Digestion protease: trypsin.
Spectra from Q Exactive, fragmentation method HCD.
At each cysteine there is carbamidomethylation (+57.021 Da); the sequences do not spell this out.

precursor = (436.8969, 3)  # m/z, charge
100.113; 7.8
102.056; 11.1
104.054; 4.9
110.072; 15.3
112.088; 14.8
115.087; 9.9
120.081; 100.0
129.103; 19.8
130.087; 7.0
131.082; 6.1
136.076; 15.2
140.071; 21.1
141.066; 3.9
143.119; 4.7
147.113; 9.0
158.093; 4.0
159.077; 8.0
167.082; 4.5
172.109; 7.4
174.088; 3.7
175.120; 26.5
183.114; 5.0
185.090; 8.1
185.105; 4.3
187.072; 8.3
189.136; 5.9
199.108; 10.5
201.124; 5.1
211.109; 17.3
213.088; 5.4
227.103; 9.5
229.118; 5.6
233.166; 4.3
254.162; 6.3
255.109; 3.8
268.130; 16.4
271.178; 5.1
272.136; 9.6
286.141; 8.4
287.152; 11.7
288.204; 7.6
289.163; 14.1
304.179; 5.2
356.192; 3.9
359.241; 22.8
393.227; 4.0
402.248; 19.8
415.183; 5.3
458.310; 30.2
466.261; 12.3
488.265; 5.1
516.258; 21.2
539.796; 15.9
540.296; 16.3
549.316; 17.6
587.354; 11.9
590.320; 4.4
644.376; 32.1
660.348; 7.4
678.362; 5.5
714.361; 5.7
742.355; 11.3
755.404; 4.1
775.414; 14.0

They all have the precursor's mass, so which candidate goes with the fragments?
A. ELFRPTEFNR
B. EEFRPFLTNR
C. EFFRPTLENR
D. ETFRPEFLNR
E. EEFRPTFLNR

D, namely ETFRPEFLNR.

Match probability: 0.99
Peak labels: 102.056 (a1); 112.088 (immonium R-NH3); 120.081 (immonium F); 158.093 (y1-NH3); 175.120 (y1); 213.088 (b2-H2O); 272.136 (y2-NH3); 289.163 (y2); 402.248 (y3); 466.261 (y7 2+); 516.258 (b4-H2O); 539.796 (y8 2+); 540.296 (y8 2+ 13C); 549.316 (y4); 590.320 (y9 2+); 660.348 (y5-H2O); 678.362 (y5); 742.355 (b6-H2O); 775.414 (y6)